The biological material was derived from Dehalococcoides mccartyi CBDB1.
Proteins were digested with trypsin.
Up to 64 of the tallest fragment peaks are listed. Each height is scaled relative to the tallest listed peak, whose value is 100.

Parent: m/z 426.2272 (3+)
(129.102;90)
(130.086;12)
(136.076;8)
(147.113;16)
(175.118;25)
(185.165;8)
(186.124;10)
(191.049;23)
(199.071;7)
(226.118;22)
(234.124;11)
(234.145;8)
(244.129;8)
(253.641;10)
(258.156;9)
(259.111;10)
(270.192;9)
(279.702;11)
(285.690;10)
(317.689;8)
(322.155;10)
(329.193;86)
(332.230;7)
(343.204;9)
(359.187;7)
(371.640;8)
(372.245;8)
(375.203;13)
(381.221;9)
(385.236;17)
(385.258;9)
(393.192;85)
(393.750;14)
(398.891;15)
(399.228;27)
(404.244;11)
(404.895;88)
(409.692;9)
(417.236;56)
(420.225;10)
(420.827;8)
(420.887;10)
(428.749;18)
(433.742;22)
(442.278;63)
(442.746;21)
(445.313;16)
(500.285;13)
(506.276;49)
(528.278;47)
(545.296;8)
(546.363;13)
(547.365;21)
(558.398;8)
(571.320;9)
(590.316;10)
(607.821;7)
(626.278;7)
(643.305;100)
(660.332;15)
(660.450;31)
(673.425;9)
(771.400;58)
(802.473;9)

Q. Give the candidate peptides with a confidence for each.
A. RLEEDKIAM[+15.9949]R (99%)

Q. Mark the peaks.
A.
* 175.118 = y1
* 253.641 = y4 2+
* 258.156 = y2-CH4SO
* 270.192 = b2
* 285.690 = y5-CH4SO 2+
* 317.689 = y5 2+
* 322.155 = y2
* 329.193 = y3-CH4SO
* 343.204 = y6-CH4SO 2+
* 375.203 = y6 2+
* 381.221 = b3-H2O
* 393.192 = y3
* 404.895 = parent-CH4SO 3+
* 420.225 = parent-H2O 3+
* 433.742 = b7-H2O 2+
* 442.278 = y4-CH4SO
* 442.746 = b7 2+
* 500.285 = a4
* 506.276 = y4
* 528.278 = b4
* 626.278 = b5-NH3
* 643.305 = b5
* 771.400 = b6

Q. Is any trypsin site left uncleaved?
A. missed=2; after R1 and K6.